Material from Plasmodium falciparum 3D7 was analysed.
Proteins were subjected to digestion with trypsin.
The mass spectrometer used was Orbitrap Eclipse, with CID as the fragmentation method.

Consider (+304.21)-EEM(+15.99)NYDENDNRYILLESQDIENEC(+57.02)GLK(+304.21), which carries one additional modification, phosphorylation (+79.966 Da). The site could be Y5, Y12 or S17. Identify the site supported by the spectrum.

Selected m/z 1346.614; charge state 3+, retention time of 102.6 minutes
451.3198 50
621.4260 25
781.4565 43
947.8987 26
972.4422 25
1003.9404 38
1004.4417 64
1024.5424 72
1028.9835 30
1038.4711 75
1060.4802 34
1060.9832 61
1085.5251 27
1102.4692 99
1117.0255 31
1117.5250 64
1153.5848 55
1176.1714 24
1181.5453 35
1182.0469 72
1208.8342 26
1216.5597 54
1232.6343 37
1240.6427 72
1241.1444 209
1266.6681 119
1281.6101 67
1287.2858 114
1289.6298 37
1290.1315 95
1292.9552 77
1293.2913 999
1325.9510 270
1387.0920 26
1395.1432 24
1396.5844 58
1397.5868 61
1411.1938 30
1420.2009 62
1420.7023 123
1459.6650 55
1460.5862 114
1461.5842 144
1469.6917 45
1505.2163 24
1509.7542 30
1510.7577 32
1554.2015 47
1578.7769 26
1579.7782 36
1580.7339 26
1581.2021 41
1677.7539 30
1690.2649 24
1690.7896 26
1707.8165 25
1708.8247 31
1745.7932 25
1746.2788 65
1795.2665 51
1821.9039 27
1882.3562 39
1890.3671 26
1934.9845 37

Ion evidence (b13^2+ at 1003.9404, b14^2+ at 1060.4802 and b16^2+ at 1181.5453) fits S17, not Y12. Evidence: b13^2+ at 1003.9404, b6 at 1102.4692 and b9 at 1460.5862. Fits S17. Does not fit Y5. The site of modification is S17; the peptide is (+304.21)-EEM(+15.99)NYDENDNRYILLES(+79.97)QDIENEC(+57.02)GLK(+304.21).

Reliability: 99%
Peaks accounted for:
- y1, 451.3198
- y3, 621.4260
- y4, 781.4565
- b13^2+, 1003.9404
- b13^2+ isotope, 1004.4417
- y6, 1024.5424
- b6-CH4SO, 1038.4711
- b14^2+, 1060.4802
- b14^2+ isotope, 1060.9832
- b6, 1102.4692
- b15^2+, 1117.0255
- b15^2+ isotope, 1117.5250
- y7, 1153.5848
- b16^2+, 1181.5453
- b16^2+ isotope, 1182.0469
- y18-H3PO4^2+, 1240.6427
- y18-H3PO4^2+ isotope, 1241.1444
- y8, 1266.6681
- y18^2+, 1289.6298
- y18^2+ isotope, 1290.1315
- b9-CH4SO, 1396.5844
- b9-CH4SO isotope, 1397.5868
- b9, 1460.5862
- b9 isotope, 1461.5842
- y10, 1509.7542
- y10 isotope, 1510.7577
- y11-H3PO4, 1578.7769
- y11-H3PO4 isotope, 1579.7782
- y12-H3PO4, 1707.8165
- y12-H3PO4 isotope, 1708.8247